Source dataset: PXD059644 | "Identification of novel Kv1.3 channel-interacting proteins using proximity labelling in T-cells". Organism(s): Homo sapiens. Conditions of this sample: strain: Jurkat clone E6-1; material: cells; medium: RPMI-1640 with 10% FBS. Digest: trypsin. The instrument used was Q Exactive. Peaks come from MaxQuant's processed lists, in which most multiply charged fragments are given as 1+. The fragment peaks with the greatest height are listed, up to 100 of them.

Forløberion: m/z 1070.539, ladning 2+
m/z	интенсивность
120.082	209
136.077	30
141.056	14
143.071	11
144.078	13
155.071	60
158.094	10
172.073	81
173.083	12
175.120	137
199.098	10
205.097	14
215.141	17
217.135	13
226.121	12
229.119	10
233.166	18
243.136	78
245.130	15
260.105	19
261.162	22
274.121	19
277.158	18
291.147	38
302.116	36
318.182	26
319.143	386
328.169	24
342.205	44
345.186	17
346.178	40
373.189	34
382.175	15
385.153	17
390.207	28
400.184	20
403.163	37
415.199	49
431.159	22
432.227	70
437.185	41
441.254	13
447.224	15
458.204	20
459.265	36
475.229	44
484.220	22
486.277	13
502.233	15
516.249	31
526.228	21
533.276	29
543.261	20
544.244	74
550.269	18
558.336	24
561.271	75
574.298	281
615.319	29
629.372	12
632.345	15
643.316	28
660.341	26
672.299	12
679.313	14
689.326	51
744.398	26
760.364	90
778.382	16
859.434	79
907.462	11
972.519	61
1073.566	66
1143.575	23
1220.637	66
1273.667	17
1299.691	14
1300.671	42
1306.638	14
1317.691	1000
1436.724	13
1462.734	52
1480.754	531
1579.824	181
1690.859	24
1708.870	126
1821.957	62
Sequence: NGFLEVYPFTLVADVNADR
Assignment confidence: 0.99
PTMs: none; Chemical formula: C98H146N24O30; Share of listed intensity explained: 88%; Bond coverage: 15 of 18; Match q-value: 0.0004; From protein: Gamma-interferon-inducible protein 16 (IFI16, Q16666); Species: Homo sapiens; Order taken from the database: N1-G2, N16-D18
Peak identities:
mz,ion
175.120,y1
475.229,y4
574.298,y5
689.326,y6
760.364,y7
859.434,y8
972.519,y9
1073.566,y10
1220.637,y11
1317.691,y12
1480.754,y13
1579.824,y14
1708.870,y15
1821.957,y16
172.073,b2
319.143,b3
432.227,b4
561.271,b5
660.341,b6
158.094,y1-NH3
458.204,y4-NH3
672.299,y6-NH3
1299.691,y12-H2O
1300.671,y12-NH3
1462.734,y13-H2O
1690.859,y15-H2O
302.116,b3-NH3
415.199,b4-NH3
543.261,b5-H2O
544.244,b5-NH3
643.316,b6-NH3
144.078,a2
291.147,a3
533.276,a5
632.345,a6
205.097,int GF
215.141,int TL
217.135,int PF-CO
229.119,int EV
233.166,int FL-CO
243.136,int LE
245.130,int PF
261.162,int FL
318.182,int GFL
328.169,int PFT-H2O
342.205,int LEV
346.178,int PFT
390.207,int FLE
400.184,int ADVN
447.224,int GFLE
459.265,int PFTL
558.336,int PFTLV
629.372,int PFTLVA
120.082,imm(F)
136.077,imm(Y)